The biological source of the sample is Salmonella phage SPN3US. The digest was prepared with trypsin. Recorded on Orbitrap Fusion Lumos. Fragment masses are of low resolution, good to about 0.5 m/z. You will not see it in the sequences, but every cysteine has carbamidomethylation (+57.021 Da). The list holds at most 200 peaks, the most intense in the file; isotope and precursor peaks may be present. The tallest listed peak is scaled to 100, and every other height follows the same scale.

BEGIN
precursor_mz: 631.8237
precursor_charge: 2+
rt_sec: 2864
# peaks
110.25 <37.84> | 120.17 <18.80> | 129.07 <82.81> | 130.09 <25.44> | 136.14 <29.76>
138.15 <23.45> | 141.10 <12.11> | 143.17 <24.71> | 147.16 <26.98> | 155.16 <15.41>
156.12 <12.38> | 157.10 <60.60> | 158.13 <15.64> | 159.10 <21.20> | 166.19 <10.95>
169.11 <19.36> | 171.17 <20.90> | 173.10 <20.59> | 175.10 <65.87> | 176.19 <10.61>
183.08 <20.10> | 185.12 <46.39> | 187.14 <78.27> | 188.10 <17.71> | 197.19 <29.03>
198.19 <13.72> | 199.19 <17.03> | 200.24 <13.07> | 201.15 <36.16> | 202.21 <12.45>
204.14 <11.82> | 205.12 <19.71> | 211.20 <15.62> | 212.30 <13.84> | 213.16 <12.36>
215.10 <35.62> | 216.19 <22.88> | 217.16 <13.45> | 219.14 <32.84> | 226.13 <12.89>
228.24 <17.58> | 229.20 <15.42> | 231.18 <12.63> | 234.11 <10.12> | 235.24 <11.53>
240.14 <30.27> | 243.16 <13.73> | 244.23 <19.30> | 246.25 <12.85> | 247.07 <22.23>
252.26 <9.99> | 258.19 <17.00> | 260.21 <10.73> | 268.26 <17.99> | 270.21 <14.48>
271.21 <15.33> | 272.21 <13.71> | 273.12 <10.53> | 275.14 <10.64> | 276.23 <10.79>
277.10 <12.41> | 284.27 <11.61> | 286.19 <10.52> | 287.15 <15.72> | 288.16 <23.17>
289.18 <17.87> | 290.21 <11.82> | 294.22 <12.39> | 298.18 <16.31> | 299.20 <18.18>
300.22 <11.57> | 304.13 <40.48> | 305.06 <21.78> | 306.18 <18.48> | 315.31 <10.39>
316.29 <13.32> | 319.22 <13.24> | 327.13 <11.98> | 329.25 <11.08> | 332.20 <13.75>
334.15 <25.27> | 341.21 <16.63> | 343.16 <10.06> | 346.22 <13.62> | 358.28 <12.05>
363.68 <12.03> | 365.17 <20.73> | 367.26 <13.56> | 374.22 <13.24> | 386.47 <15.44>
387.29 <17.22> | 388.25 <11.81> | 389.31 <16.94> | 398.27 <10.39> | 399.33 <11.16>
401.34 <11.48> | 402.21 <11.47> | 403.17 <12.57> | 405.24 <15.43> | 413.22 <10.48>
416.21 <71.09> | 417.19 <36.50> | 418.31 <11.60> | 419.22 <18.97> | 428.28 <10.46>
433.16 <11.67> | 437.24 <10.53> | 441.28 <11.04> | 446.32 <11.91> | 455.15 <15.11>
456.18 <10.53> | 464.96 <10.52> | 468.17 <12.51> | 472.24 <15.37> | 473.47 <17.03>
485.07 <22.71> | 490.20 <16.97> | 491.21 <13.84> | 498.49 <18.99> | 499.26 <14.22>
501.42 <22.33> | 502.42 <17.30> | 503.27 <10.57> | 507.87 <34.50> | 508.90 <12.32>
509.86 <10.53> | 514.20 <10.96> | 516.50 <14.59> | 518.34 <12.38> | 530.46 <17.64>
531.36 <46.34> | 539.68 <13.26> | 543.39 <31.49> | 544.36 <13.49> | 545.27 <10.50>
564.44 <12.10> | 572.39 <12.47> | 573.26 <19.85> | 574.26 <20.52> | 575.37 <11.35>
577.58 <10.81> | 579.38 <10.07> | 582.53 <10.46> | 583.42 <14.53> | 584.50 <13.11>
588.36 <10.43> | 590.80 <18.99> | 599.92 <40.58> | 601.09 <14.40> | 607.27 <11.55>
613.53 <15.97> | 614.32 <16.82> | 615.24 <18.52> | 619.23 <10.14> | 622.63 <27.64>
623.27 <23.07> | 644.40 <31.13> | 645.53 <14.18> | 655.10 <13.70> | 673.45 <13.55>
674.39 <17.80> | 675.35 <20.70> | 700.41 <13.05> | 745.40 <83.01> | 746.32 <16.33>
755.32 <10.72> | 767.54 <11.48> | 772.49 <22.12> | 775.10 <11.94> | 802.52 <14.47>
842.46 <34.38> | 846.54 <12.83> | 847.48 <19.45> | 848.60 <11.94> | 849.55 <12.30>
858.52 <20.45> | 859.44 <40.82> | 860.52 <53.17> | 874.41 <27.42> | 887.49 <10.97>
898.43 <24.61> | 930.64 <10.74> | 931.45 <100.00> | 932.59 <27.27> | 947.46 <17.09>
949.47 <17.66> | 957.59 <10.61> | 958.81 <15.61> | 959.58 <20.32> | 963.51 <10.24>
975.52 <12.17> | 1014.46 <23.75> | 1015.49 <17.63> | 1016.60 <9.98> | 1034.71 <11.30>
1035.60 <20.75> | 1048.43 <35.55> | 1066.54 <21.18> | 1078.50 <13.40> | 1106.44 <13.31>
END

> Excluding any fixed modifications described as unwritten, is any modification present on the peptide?
Yes, this peptide carries oxidation on M3.

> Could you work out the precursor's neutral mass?
It comes to 1261.633 Da, via (m/z − 1.00728) × 2.

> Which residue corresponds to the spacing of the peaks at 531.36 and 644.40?
The match is leucine or isoleucine (L/I): gap 113.04, residue mass 113.08.

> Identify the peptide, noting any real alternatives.
LAM(ox)GETIDQIR
How sure: very high

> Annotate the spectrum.
175.10 is y1; 288.16 is y2; 416.21 is y3; 531.36 is y4; 644.40 is y5; 745.40 is y6; 874.41 is y7; 931.45 is y8; 1078.50 is y9; 185.12 is b2; 332.20 is b3; 619.23 is b6; 975.52 is b9; 270.21 is y2-H2O; 398.27 is y3-H2O; 304.13 is a3; 157.10 is a2 or y1-H2O; 645.53 is y5 13C; 746.32 is y6 13C; 932.59 is y8 13C

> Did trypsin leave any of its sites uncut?
Zero.

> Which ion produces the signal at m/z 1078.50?
At m/z 1078.50 the ion is y9, which denotes the last 9 residues (MGETIDQIR), charge 1+.

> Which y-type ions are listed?
y1, y2, y3, y4, y5, y6, y7, y8 and y9.